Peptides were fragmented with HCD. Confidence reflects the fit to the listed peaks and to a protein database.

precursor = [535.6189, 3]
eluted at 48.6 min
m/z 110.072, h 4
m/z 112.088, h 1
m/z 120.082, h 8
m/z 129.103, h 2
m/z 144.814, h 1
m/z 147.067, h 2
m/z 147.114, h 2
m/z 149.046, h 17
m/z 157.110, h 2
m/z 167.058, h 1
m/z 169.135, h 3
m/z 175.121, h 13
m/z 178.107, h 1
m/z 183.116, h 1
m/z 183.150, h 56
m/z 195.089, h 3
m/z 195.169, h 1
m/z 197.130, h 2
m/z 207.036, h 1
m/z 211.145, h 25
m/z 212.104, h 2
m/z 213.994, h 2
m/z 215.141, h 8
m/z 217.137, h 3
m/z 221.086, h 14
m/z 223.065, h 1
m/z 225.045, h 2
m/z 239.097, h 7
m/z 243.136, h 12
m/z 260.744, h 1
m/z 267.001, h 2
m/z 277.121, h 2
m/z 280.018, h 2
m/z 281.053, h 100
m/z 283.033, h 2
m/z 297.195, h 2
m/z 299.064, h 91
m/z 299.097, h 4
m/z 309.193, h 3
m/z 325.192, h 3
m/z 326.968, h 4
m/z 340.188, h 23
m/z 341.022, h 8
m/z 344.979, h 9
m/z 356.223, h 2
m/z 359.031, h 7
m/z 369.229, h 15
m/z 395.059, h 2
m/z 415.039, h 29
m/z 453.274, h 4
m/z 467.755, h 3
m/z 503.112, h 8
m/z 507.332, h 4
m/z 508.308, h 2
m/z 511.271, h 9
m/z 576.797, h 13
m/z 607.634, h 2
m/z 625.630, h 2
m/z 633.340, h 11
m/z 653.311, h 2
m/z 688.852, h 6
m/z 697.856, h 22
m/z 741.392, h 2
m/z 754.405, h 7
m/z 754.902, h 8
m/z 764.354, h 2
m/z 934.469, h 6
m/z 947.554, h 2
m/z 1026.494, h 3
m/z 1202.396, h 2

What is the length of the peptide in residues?
Residues: 15.

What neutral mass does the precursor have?
Mass (neutral) 1603.835 Da, computed as (m/z − 1.00728) × 3.

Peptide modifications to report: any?
None.

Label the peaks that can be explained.
| m/z | ion |
|---|---|
| 175.121 | y_1 |
| 369.229 | y_3 |
| 467.755 | y_9^2 |
| 511.271 | y_10^2 |
| 576.797 | y_11^2 |
| 633.340 | y_12^2 |
| 697.856 | y_13^2 |
| 754.405 | y_14^2 |
| 211.145 | b_2 |
| 340.188 | b_3 |
| 453.274 | b_4 |
| 157.110 | y_1-H2O |
| 508.308 | y_4-NH3 |
| 688.852 | y_13-H2O^2 |
| 183.150 | a_2 |
| 356.223 | int(LEI) |
| 110.072 | imm(H) |
| 112.088 | imm(R-NH3) |
| 754.902 | y_14^2+i |

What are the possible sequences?
PLEIMSGGGTHRPPR, 99%